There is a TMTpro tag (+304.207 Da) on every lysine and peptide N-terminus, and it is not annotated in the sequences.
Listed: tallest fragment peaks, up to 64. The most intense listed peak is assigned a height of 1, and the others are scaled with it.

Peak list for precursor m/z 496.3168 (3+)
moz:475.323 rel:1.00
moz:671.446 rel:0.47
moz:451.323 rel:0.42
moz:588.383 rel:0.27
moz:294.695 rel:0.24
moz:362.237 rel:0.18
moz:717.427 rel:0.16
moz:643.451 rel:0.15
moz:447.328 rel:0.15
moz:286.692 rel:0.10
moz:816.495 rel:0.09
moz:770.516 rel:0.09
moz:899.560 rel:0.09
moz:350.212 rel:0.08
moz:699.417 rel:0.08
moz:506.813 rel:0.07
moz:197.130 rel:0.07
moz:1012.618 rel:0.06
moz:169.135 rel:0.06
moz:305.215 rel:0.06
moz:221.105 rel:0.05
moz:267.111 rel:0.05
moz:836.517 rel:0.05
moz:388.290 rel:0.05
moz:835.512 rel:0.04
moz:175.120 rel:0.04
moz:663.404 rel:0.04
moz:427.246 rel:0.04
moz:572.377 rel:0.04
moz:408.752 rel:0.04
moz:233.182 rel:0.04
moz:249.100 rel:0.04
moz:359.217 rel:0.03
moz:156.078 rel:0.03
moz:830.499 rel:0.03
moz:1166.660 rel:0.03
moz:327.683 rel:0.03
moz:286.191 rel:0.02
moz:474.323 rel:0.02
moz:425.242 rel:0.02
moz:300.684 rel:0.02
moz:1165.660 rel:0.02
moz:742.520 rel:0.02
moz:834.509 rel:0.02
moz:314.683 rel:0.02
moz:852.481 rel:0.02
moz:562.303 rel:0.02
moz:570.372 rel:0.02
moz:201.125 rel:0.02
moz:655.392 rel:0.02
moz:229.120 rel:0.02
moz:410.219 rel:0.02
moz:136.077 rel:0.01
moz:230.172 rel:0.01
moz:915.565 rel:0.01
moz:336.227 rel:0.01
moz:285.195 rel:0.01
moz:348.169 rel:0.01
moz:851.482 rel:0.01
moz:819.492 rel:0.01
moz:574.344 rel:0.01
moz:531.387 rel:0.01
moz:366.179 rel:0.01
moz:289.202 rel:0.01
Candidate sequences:
#1 GIPVVEHK (99%)
Chemical formula: C56[13C]14H117N13[15N]4O17
Precursor mass error: +8.1 ppm
Matched intensity: 83%
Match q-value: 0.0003
Precursor neutral mass: 1485.929 Da
Order not shown by the fragments: none
Annotation: 169.135 int(PV-CO) | 197.130 int(PV) | 201.125 int(VE-CO) | 229.120 int(VE) | 249.100 int(EH-H2O) | 267.111 int(EH) | 294.695 y2^2 | 305.215 intact tag | 348.169 int(VEH-H2O) | 350.212 y3-H2O^2 | 359.217 y3^2 | 362.237 b1 | 366.179 int(VEH) | 408.752 y4^2 | 425.242 int(PVVE) | 447.328 a2 | 451.323 y1 | 475.323 b2 | 506.813 y6^2 | 562.303 int(PVVEH) | 570.372 y2-H2O | 572.377 b3 | 588.383 y2 | 643.451 a4 | 671.446 b4 | 699.417 y3-H2O | 717.427 y3 | 742.520 a5 | 770.516 b5 | 816.495 y4 | 899.560 b6 | 915.565 y5 | 1012.618 y6

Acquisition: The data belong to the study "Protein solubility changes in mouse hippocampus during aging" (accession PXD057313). The sample comes from Mus musculus. The study examines how protein solubility changes in the mouse hippocampus during aging, profiling soluble and insoluble protein fractions. Samples from different ages and fractions were labelled with 18-plex TMT, pooled, and fractionated by basic pH reverse phase chromatography, so each run holds all conditions. Sample conditions: run type: fraction series; material: hippocampus; fraction: 1. Protein cleavage by trypsin. The measurements used Orbitrap Exploris 480 as the mass spectrometer and HCD for fragmentation.